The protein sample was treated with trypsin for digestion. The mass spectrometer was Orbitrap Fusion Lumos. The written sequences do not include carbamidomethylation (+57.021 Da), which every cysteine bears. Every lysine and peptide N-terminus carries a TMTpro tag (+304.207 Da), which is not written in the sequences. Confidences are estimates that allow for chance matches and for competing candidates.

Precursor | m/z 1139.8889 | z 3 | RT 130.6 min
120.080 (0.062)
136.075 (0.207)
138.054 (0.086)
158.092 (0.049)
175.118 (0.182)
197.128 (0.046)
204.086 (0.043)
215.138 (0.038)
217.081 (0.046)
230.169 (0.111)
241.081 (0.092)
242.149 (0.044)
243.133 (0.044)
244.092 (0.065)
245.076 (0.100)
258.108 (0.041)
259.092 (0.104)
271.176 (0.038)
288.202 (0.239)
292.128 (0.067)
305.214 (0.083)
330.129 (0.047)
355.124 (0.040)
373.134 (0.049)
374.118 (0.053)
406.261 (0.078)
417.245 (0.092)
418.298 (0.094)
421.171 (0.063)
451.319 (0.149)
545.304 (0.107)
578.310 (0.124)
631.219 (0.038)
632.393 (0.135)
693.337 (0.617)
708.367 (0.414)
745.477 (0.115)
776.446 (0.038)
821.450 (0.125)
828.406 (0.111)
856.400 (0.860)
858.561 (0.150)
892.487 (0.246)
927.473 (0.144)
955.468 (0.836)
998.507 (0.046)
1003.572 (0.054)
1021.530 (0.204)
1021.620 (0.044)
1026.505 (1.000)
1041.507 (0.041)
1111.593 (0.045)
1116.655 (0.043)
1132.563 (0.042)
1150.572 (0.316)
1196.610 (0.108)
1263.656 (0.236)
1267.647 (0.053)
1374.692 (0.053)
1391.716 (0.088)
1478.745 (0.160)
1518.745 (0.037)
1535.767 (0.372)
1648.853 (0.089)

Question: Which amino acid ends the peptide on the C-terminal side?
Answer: R, that is, arginine.

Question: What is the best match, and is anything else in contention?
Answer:
#1 TGDDYVAIGADEEELGSQIEEAIYQEIR: 99%

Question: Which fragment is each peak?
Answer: imm. Y 136.075; y1-NH3 158.092; y1 175.118; internal-EL-CO 215.138; internal-DE-CO 217.081; internal-EE-H2O 241.081; internal-QI 242.149; internal-EL 243.133; internal-GAD 244.092; internal-DE 245.076; internal-QE 258.108; internal-EE 259.092; y2-NH3 271.176; y2 288.202; internal-YQ 292.128; cleaved tag 305.214; internal-EEA 330.129; internal-GADE 373.134; internal-DEE 374.118; b1 406.261; y3 417.245; internal-YQE 421.171; y4 545.304; b3 578.310; b4 693.337; y5 708.367; y6 821.450; a5 828.406; b5 856.400; y7 892.487; a6 927.473; b6 955.468; a7 998.507; y8 1021.530; b7 1026.505; y9-H2O 1132.563; y9 1150.572; b9 1196.610; y10 1263.656; b10 1267.647; y11-NH3 1374.692; y11 1391.716; y12 1478.745; y13-NH3 1518.745; y13 1535.767; y14 1648.853